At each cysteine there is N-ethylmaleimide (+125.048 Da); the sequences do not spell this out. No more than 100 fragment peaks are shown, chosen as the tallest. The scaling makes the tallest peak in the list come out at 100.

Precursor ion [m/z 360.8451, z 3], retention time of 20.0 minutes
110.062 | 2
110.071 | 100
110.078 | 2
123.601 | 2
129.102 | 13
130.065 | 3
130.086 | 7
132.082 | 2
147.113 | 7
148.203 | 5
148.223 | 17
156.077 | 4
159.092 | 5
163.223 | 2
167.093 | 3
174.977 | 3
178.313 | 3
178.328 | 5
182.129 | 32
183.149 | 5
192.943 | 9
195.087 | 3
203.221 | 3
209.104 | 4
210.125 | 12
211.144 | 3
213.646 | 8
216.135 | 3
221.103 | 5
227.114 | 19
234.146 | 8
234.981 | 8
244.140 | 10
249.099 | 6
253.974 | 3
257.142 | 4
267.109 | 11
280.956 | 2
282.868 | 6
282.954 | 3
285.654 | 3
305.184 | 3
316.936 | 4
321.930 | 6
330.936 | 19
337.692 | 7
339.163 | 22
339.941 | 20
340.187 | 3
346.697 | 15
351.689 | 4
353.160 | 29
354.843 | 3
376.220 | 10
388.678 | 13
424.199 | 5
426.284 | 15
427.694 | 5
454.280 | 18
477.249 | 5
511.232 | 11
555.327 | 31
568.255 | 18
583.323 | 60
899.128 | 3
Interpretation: QVWD[Dehydrated]GHAASK
Chance of being right: 0.80
Ion assignments: 147.11 y1, 234.15 y2, 305.18 y3, 376.22 y4, 257.14 y5^2, 285.65 y6^2, 511.23 b4, 568.26 b5, 353.16 b6^2, 388.68 b7^2, 424.20 b8^2, 129.10 y1-18, 130.09 y1-17, 216.14 y2-18, 210.13 b2-18, 354.84 precursor-18^3, 110.07 imm. H, 159.09 imm. W

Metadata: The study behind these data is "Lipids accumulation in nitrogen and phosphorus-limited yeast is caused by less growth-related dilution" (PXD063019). Species in the dataset: Yarrowia lipolytica and Rhodotorula toruloides. Experimental condition: strain: IFO0880; material: cells; method: label-free data-dependent acquisition, Orbitrap Fusion Lumos. Protease used: trypsin. Fragmentation mode: HCD.